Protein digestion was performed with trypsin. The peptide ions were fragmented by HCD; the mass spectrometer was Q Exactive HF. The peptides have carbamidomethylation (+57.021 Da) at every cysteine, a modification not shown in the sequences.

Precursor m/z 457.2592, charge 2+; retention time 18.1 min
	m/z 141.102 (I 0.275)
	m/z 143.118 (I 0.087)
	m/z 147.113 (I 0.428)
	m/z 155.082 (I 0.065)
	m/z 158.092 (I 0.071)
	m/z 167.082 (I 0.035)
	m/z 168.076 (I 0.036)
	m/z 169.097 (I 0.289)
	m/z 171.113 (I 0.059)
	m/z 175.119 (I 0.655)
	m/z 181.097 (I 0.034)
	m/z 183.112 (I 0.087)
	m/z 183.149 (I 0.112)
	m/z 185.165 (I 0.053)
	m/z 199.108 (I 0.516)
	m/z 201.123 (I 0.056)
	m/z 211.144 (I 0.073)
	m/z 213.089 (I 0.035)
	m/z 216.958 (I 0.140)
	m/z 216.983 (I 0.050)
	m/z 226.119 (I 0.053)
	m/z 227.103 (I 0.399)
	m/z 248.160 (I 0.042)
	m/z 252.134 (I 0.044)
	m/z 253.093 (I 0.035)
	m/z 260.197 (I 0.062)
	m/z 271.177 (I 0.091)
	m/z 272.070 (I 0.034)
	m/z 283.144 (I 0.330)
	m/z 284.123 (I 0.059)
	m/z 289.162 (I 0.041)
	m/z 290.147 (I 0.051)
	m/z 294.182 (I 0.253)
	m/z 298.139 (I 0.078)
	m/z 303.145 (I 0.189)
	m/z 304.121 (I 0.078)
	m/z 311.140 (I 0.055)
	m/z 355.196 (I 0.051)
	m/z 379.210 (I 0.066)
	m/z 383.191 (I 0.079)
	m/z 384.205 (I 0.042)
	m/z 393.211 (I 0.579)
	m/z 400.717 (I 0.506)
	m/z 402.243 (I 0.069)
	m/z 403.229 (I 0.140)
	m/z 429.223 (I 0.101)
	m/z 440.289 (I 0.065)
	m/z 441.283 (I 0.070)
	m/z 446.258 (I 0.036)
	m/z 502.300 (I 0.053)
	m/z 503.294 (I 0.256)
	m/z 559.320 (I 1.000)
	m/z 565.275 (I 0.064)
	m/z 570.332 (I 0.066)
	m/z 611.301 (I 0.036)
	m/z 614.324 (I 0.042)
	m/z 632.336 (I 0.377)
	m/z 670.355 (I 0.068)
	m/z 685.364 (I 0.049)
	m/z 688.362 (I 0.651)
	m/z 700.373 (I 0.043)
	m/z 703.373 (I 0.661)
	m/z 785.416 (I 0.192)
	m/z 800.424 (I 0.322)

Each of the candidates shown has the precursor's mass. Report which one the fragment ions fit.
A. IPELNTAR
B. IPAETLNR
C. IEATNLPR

Candidate B. Looking at matched b and y ions, we get 5 for A, 9 for B and 3 for C.

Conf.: 0.99
Labelled peaks:
- 158.092: y1-NH3
- 175.119: y1
- 183.149: a2
- 211.144: b2
- 289.162: y2
- 298.139: int. PAE
- 393.211: b4-H2O
- 400.717: y7²⁺
- 402.243: y3
- 503.294: y4
- 614.324: y5-H2O
- 632.336: y5
- 685.364: y6-H2O
- 703.373: y6
- 800.424: y7